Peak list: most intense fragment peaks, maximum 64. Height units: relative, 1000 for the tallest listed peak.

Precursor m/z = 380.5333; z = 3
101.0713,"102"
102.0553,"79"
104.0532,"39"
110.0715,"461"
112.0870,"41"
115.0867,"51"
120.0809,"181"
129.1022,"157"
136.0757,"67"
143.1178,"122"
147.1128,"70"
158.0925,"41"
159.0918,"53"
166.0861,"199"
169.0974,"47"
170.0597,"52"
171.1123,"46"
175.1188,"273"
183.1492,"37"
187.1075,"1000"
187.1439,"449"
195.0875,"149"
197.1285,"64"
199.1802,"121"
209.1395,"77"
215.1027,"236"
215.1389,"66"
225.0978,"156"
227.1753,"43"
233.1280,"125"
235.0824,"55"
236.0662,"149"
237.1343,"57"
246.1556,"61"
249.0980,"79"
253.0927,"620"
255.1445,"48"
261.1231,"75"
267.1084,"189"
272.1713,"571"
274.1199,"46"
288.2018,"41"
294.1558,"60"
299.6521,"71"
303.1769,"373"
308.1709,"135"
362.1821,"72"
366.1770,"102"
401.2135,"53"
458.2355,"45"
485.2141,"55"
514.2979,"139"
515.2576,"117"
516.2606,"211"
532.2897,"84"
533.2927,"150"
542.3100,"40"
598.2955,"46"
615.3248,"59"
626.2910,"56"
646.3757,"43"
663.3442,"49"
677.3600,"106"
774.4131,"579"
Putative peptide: IDHPYLEPR (0.99)
Modified residues: none; Formula: C52H78N14O15; Mass error: +0.8 ppm; Intensity explained: 29%; Bond coverage: 6 of 8; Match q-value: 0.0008; Specificity: one end was not made by the enzyme
Fragment matches:
102.0553: immonium E
110.0715: immonium H
112.0870: immonium R-NH3
136.0757: immonium Y
158.0925: y1-NH3
175.1188: y1
255.1445: y2-NH3
272.1713: y2
366.1770: b3
401.2135: y3
514.2979: y4
598.2955: a5
626.2910: b5
677.3600: y5
774.4131: y6

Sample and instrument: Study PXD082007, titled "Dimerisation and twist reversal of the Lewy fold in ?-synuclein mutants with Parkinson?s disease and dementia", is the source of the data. The specimen is from Homo sapiens. Experimental condition: material: brain; extract: sarkosyl-insoluble fraction; clinical group: Parkinson's disease; method: label-free LC-MS/MS, Q Exactive Plus. The digest was prepared with trypsin. Fragmentation was done with HCD.